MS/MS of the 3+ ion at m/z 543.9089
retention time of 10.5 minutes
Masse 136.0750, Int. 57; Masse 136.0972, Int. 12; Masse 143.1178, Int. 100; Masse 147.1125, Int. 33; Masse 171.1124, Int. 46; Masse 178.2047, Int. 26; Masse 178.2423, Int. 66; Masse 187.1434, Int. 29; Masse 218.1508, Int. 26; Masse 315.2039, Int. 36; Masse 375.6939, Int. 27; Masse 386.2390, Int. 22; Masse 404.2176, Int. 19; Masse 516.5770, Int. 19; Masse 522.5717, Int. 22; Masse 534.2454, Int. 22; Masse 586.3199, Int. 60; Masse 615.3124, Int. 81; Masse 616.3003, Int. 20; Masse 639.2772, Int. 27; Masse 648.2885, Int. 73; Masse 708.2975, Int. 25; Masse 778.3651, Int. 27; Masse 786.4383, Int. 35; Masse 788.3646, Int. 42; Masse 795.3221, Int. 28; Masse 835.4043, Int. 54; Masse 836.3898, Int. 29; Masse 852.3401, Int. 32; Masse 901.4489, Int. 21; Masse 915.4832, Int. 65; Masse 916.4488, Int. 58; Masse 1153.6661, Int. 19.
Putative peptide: TLRDEYGM(ox)DEDAAK (almost certain)
Formula: C66H104N18O28S | Monoisotopic mass: 1628.6988 Da | Bond coverage: 8 of 13 | Precursor neutral mass: 1628.705 Da
Fragment assignments:
Masse 136.0750, Int. 57 Y immonium; Masse 136.0972, Int. 12 ?; Masse 143.1178, Int. 100 ?; Masse 147.1125, Int. 33 y1; Masse 171.1124, Int. 46 ?; Masse 178.2047, Int. 26 ?; Masse 178.2423, Int. 66 ?; Masse 187.1434, Int. 29 a2; Masse 218.1508, Int. 26 y2; Masse 315.2039, Int. 36 ?; Masse 375.6939, Int. 27 ?; Masse 386.2390, Int. 22 ?; Masse 404.2176, Int. 19 y4; Masse 516.5770, Int. 19 ?; Masse 522.5717, Int. 22 ?; Masse 534.2454, Int. 22 ?; Masse 586.3199, Int. 60 ?; Masse 615.3124, Int. 81 b5; Masse 616.3003, Int. 20 ?; Masse 639.2772, Int. 27 ?; Masse 648.2885, Int. 73 y6; Masse 708.2975, Int. 25 y12++; Masse 778.3651, Int. 27 b6; Masse 786.4383, Int. 35 ?; Masse 788.3646, Int. 42 ?; Masse 795.3221, Int. 28 y7; Masse 835.4043, Int. 54 b7; Masse 836.3898, Int. 29 ?; Masse 852.3401, Int. 32 y8; Masse 901.4489, Int. 21 ?; Masse 915.4832, Int. 65 ?; Masse 916.4488, Int. 58 ?; Masse 1153.6661, Int. 19 ?.

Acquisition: The sample derives from Pyropia haitanensis. Experimental condition: material: thalli; treatment: hydrated (control). Proteins were digested with trypsin. Data were collected with HCD fragmentation on Orbitrap Fusion Lumos.